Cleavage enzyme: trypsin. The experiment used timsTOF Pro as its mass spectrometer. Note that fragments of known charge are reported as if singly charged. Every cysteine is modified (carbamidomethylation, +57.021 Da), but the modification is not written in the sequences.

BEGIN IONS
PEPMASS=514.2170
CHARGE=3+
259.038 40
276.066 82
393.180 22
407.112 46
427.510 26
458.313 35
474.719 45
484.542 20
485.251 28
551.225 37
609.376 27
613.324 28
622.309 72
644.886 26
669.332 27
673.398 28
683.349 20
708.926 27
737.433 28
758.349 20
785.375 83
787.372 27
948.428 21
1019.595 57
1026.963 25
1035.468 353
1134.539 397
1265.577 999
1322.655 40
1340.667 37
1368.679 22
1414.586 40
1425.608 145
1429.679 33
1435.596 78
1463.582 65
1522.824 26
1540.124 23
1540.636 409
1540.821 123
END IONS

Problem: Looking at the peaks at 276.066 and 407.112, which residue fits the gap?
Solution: The gap comes to 131.046. The residue that fits is methionine (M), residue mass 131.040.

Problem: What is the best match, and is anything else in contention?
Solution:
1. DCMVSYYHFYR: near certain

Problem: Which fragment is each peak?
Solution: 485.251 -> y3 +FYR, 622.309 -> y4 +H, 785.375 -> y5 +Y, 948.428 -> y6 +Y, 474.719 -> y6²⁺, 1035.468 -> y7 +S, 1134.539 -> y8 +V, 1265.577 -> y9 +M, 1425.608 -> y10 +C, 276.066 -> b2 +DC, 407.112 -> b3 +M, 1540.636 -> prec, 551.225 -> SYYH internal